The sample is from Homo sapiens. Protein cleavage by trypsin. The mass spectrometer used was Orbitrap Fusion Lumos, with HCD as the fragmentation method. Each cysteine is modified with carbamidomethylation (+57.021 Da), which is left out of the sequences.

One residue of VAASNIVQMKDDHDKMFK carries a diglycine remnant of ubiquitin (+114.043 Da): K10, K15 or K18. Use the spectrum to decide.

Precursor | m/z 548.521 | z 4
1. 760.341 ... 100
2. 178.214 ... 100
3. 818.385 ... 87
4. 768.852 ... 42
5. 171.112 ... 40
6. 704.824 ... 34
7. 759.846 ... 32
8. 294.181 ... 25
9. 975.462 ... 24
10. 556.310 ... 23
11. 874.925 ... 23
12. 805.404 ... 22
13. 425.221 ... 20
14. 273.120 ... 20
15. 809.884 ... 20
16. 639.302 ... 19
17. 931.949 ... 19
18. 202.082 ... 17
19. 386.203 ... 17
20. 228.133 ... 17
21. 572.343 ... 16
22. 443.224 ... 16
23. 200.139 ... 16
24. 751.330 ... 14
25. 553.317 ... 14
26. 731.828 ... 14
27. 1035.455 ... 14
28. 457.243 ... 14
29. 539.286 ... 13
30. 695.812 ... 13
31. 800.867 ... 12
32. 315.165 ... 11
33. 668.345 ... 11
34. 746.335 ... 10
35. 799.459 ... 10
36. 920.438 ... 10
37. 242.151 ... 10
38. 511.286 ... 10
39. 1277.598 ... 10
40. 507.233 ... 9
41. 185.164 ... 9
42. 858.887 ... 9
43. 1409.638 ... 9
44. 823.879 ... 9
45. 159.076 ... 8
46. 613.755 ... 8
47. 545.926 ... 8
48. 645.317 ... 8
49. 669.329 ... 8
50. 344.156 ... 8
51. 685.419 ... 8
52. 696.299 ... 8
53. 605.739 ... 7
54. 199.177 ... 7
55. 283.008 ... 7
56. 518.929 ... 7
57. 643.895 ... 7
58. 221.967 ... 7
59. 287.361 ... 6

The site that agrees with y4 at 553.317, y6 at 805.404 and y8 at 1035.455 is K10 and not K15. On the basis of y2 at 294.181, y4 at 553.317 and y6 at 805.404, the site that fits is K10, not K18. K10 carries the modification: VAASNIVQMK[GG]DDHDKMFK.

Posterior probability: 99%
Ions assigned:
159.076 internal AS
171.112 b2
200.139 internal NI-CO
202.082 internal SN
228.133 internal NI
242.151 b3
273.120 internal ASN
294.181 y2
315.165 internal SNI
344.156 internal AASN
386.203 internal ASNI
425.221 y3
443.224 b5
539.286 b6-NH3
545.926 y12^3+
553.317 y4
556.310 b6
639.302 y9^2+
668.345 y5
695.812 y10-H2O^2+
704.824 y10^2+
759.846 y11-H2O^2+
760.341 y11-NH3^2+
768.852 y11^2+
805.404 y6
818.385 y12^2+
874.925 y13^2+
920.438 y7
931.949 y14^2+
975.462 y15^2+
1035.455 y8
1277.598 y9